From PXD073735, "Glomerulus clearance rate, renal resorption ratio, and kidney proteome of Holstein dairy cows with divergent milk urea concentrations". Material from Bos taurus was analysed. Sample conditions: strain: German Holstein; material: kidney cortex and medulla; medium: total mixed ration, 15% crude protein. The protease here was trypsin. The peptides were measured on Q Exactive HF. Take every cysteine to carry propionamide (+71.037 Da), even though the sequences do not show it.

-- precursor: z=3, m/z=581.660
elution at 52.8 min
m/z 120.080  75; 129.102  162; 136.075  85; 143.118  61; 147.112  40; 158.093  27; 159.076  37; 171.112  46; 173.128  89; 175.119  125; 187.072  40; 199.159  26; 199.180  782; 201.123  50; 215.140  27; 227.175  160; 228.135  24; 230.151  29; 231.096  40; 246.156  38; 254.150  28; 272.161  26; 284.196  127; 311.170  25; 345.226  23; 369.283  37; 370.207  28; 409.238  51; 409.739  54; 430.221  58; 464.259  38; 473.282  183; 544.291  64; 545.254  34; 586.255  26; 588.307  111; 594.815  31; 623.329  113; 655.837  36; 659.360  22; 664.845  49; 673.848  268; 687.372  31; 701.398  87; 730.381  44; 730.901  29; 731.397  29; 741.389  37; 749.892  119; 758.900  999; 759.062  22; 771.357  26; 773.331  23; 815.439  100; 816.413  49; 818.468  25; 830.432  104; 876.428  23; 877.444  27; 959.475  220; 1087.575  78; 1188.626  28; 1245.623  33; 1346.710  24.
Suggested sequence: LIGLTGTKEEIDQVAR
Probability correct: 99%
Modifications: none; Theoretical neutral mass: 1741.9574 Da; Matched intensity: 76%; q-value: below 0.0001; Precursor neutral mass: 1741.958 Da; Residues whose order the peaks leave open: none
Peak annotations:
| m/z | ion |
|---|---|
| 758.900 | y(14)^2 |
| 199.180 | a(2) |
| 673.848 | y(12)^2 |
| 959.475 | y(8) |
| 473.282 | y(4) |
| 227.175 | b(2) |
| 284.196 | b(3) |
| 175.119 | y(1) |
| 749.892 | y(14)-H2O^2 |
| 623.329 | y(11)^2 |
| 588.307 | y(5) |
| 830.432 | y(7) |
| 815.439 | y(15)^2 |
| 701.398 | y(6) |
| 1087.575 | y(9) |
| 544.291 | y(9)^2 |
| 143.118 | internal IG-CO |
| 664.845 | y(12)-H2O^2 |
| 171.112 | internal IG |
| 730.381 | y(13)^2 |
| 246.156 | y(2) |
| 159.076 | internal TG |
| 1245.623 | y(11) |
| 594.815 | y(10)^2 |
| 230.151 | internal TK |
| 254.150 | internal GLT-H2O |
| 1188.626 | y(10) |
| 215.140 | internal LT |
| 158.093 | y(1)-NH3 |
| 272.161 | internal GLT |
| 1346.710 | y(12) |
| 228.135 | internal QV |
| 345.226 | y(3) |